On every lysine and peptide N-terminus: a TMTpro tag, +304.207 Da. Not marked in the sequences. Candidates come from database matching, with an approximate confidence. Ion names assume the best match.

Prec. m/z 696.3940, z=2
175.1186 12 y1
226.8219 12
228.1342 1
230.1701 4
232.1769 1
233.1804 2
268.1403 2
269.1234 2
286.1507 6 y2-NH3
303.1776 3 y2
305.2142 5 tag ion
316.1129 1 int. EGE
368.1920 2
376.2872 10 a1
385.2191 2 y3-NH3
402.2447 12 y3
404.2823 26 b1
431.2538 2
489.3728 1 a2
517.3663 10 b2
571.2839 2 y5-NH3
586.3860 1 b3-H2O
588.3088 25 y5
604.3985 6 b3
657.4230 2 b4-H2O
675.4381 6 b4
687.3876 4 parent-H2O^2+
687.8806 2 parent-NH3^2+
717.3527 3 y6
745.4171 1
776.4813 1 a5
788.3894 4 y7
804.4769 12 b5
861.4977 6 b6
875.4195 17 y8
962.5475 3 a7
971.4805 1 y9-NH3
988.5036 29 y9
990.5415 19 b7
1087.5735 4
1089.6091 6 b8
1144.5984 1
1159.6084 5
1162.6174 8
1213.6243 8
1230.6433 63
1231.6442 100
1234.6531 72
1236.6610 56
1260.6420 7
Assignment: VISAEGEVQR
Confidence: secure, 99%
Chemical formula: C53[13C]7H103N15[15N]2O20
Explained intensity: 40%
Bonds covered: 9 of 9
From protein: Band 7 protein (Bd2304, Q6MKS9)
Location: 184-193
Organism: Bdellovibrio bacteriovorus
Neutral mass: 1390.773 Da
Order taken from the database: none

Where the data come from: The biological material was derived from Bdellovibrio bacteriovorus HD100. Conditions of this sample: strain: HD100 and K-12 MG1655; material: cell pellet; genotype: wild type; medium: Ca/HEPES buffer. Protein digestion was performed with trypsin. Measurements were performed with Orbitrap Fusion Lumos as the instrument.